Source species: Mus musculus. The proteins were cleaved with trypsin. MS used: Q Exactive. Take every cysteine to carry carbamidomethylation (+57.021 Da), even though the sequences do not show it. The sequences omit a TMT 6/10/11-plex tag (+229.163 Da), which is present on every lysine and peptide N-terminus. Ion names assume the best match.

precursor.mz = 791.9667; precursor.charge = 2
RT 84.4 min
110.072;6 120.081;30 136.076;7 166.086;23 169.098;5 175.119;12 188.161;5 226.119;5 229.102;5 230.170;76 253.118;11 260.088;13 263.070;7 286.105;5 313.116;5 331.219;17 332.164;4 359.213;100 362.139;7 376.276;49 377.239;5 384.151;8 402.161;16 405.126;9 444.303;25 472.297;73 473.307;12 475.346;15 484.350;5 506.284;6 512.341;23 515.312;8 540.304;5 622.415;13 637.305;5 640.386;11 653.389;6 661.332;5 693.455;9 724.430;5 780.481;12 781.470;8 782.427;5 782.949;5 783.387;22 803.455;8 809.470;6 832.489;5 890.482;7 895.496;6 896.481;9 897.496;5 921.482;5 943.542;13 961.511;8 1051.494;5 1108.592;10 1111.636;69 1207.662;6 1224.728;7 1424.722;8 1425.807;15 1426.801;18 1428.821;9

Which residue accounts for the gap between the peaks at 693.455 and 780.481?
The peaks are 87.026 apart, matching serine (S) with residue mass 87.032.

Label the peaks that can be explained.
| m/z | ion |
|---|---|
| 376.276 | y(1) +K |
| 475.346 | y(2) +V |
| 622.415 | y(3) +F |
| 693.455 | y(4) +A |
| 780.481 | y(5) +S |
| 943.542 | y(6) +Y |
| 1111.636 | y(8) +PA |
| 1224.728 | y(9) +I |
| 359.213 | b(1) +E |
| 472.297 | b(2) +I |
| 640.386 | b(4) +PA |
| 803.455 | b(5) +Y |
| 890.482 | b(6) +S |
| 961.511 | b(7) +A |
| 1108.592 | b(8) +F |
| 1207.662 | b(9) +V |
| 331.219 | a(1) |
| 444.303 | a(2) |
| 782.949 | precursor-H2O++ |
| 169.098 | int(PA) |
| 120.081 | immonium F |
| 136.076 | immonium Y |
| 230.170 | cleaved tag |

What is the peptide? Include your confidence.
* EIPAYSAFVK	almost certain

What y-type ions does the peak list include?
y1, y2, y3, y4, y5, y6, y8 and y9.

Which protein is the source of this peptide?
DnaJ homolog subfamily C member 9 (Dnajc9, Q91WN1), residues 171 to 180.